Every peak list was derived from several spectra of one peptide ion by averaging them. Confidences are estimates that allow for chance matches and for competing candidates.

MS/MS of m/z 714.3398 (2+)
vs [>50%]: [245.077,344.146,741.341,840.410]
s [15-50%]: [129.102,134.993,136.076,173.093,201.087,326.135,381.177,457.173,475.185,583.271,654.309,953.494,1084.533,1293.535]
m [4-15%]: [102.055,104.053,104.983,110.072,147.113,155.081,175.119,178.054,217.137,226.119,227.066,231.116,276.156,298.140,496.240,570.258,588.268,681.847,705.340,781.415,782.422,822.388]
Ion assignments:
ion	m/z
y1	147.113
y2	276.156
y4	496.240
y5	583.271
y6	654.309
y7	741.341
y8	840.410
y9	953.494
y10	1084.533
b2	245.077
b3	344.146
b4	475.185
b5	588.268
y1-H2O	129.102
b2-H2O	227.066
b3-H2O	326.135
b4-H2O	457.173
b5-H2O	570.258
a1	102.055
precursor-H2O++	705.340
int VM	231.116
imm. M	104.053
imm. Y	136.076
First choice: EDVMIVSASGYEK - high
Molecular formula: C61H98N14O23S
Theoretical neutral mass: 1426.6650 Da
Bond coverage: 10 of 12

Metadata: Sample from Escherichia coli. The data were collected using HCD fragmentation.